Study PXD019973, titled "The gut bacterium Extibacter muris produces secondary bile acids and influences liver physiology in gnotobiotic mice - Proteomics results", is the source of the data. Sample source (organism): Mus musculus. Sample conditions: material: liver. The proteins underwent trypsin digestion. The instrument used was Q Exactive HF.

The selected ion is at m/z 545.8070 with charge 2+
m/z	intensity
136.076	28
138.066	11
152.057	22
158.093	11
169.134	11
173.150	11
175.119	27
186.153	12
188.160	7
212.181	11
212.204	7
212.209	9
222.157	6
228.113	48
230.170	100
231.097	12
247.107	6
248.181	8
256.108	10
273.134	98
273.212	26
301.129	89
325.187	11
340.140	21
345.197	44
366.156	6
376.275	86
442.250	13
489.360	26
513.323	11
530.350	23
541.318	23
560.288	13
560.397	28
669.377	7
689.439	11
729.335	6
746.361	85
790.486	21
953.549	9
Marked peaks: 376.275 = y1; 489.360 = y2; 560.397 = y3; 689.439 = y4; 790.486 = y5; 953.549 = y6; 301.129 = b2; 273.134 = a2; 136.076 = imm Y; 230.170 = whole tag
Interpretation: HYTEAIK[+229.1629], probability 99%
Molecular formula: C47[13C]4H80N11[15N]O14 | Mass error: -2.5 ppm | Explained intensity: 49% | Cleavages seen: 6 of 6